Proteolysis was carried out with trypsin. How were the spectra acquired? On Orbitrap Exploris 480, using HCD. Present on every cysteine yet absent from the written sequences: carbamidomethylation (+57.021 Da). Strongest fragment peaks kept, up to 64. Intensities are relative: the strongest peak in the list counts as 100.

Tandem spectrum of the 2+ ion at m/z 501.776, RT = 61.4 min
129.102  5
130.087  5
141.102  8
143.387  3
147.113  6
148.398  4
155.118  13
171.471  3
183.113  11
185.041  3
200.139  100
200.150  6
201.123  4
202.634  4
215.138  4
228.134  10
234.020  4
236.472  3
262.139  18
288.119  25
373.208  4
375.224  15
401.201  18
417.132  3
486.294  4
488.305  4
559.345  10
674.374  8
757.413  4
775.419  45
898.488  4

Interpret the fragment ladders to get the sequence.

Precursor m/z 501.776, charge 2+, neutral mass 1001.537 Da.

y ions read from the C-terminal end; the starting point is water plus a proton (19.018):
y1 147.113: +128.095 = K
y2 262.139: +115.026 = D
y3 375.224: +113.085 = L/I
y4 488.305: +113.081 = L/I
y5 559.345: +71.040 = A
y6 674.374: +115.029 = D
y7 775.419: +101.045 = T
From the final y ion to the whole peptide (MH+): 227.13 = possibly A + R, or L/I + N, or Q + V (order not shown)

Combined: <gap 227.13>TDALLDK. These steps give only the mass of each gap. Mass does not tell L from I, so L stands for either.

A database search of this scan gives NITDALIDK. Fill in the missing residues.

Gap 227.13 -> NI (227.127)
Whole peptide: calculated 1001.539 Da, measured 1001.537.

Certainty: 99%
What each peak is: 129.102 y1-H2O, 130.087 y1-NH3, 147.113 y1, 200.139 a2, 215.138 internal IT, 228.134 b2, 262.139 y2, 288.119 internal TDA, 375.224 y3, 401.201 internal ITDA, 488.305 y4, 559.345 y5, 674.374 y6, 757.413 y7-H2O, 775.419 y7